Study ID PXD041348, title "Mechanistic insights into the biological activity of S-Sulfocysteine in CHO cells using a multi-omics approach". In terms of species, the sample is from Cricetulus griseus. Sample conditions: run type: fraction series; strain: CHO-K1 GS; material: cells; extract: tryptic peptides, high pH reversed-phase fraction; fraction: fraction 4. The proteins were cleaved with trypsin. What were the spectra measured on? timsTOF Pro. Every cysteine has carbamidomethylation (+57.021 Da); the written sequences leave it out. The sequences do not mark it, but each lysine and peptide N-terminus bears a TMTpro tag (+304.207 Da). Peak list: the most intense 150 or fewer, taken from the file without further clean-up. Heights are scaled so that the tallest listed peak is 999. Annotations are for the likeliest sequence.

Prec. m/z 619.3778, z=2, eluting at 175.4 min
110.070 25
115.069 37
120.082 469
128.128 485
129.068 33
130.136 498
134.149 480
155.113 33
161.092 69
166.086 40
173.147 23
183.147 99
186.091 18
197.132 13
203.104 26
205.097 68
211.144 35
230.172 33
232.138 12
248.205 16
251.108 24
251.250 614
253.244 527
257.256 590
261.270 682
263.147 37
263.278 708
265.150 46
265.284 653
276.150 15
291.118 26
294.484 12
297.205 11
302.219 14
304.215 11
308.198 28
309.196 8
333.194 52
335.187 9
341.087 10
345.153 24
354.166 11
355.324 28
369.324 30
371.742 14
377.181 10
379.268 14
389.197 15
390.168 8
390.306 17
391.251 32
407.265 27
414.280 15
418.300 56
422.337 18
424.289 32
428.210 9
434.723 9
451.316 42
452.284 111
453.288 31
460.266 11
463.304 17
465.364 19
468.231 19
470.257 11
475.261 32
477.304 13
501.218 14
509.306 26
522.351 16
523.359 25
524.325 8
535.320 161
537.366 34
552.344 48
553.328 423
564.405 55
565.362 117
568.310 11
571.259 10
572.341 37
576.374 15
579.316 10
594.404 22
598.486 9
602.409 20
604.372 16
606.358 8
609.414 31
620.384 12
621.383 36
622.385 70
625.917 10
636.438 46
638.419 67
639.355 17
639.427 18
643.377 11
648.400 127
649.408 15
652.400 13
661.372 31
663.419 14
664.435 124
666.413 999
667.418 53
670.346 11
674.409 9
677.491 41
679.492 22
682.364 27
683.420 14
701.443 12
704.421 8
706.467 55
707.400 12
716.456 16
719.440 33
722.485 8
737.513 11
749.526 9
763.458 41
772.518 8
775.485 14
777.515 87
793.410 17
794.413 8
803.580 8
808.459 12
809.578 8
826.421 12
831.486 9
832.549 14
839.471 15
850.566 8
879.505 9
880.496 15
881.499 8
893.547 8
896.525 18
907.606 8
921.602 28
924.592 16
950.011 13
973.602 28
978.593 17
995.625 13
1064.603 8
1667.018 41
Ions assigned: 120.082 is immonium F; 128.128 is tag reporter; 130.136 is tag reporter; 134.149 is tag reporter; 166.086 is y1+; 265.150 is y2+; 308.198 is LPP internal; 407.265 is PPLV internal; 424.289 is a1+; 452.284 is b1+; 453.288 is b1+ iso1; 535.320 is b2-H2O+; 553.328 is b2+; 572.341 is y5+; 638.419 is a3+; 639.427 is a3+ iso1; 648.400 is b3-H2O+; 649.408 is b3-H2O+ iso1; 666.413 is b3+; 667.418 is b3+ iso1; 763.458 is b4+; 973.602 is b6+
Best hit: FTLPPLVF
Confidence: secure
Precursor mass error: -2.6 ppm
Explained intensity: 39%
Observed mass: 1236.741 Da